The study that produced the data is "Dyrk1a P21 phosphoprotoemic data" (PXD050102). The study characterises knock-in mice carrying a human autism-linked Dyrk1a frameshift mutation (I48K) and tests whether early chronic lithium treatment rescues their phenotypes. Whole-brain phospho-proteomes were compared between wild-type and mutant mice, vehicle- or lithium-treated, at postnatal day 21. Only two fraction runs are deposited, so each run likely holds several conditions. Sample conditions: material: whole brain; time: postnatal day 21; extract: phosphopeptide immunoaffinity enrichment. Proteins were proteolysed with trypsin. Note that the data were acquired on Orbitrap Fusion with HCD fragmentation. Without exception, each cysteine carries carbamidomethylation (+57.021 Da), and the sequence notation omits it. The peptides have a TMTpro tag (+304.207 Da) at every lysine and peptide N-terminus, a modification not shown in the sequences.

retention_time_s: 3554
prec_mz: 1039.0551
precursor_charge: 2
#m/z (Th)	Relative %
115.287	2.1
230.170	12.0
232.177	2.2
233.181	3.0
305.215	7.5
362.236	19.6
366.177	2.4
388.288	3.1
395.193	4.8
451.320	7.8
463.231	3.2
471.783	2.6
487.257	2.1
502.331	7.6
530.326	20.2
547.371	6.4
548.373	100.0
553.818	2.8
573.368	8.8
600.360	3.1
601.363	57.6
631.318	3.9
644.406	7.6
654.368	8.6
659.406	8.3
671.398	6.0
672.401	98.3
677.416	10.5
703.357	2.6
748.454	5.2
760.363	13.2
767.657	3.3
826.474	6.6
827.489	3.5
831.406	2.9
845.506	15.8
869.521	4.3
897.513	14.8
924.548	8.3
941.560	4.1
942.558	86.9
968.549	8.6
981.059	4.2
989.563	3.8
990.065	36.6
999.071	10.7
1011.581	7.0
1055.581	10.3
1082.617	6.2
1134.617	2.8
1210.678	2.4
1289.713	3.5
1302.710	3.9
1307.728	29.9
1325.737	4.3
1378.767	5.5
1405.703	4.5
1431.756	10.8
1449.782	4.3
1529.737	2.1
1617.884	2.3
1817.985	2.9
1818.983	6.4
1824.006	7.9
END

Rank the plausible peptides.
GPAAAPGAAS(+79.97)PPAEPK
Confidence: 0.99

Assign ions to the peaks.
tag ion: 305.215
b1: 362.236
internal PPAE: 395.193
y1: 451.320
a3: 502.331
b3: 530.326
y2: 548.373
a4: 573.368
b4: 601.363
a5: 644.406
y11-H3PO4²⁺: 654.368
y3-H2O: 659.406
b5: 672.401
y3: 677.416
y11²⁺: 703.357
y4: 748.454
b7: 826.474
y5-H2O: 827.489
y5: 845.506
a8: 869.521
b8: 897.513
y6-H2O: 924.548
y6: 942.558
b9: 968.549
p-H3PO4²⁺: 990.065
y7-H3PO4: 1011.581
y8-H3PO4: 1082.617
b11-H3PO4: 1134.617
y10-H3PO4: 1210.678
b13-H3PO4: 1302.710
y11-H3PO4: 1307.728
y12-H3PO4: 1378.767
y11: 1405.703
b14-H3PO4: 1431.756
b14: 1529.737
y15-H3PO4: 1617.884

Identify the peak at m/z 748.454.
The identity of the m/z 748.454 peak is y4: the last 4 residues (AEPK), charge 1+.

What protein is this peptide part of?
Ubiquilin-2 (Ubqln2, Q9QZM0), residues 16 to 31.

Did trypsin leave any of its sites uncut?
Missed cleavages: none.

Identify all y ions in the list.
y1, y2, y3, y4, y5, y6 and y11.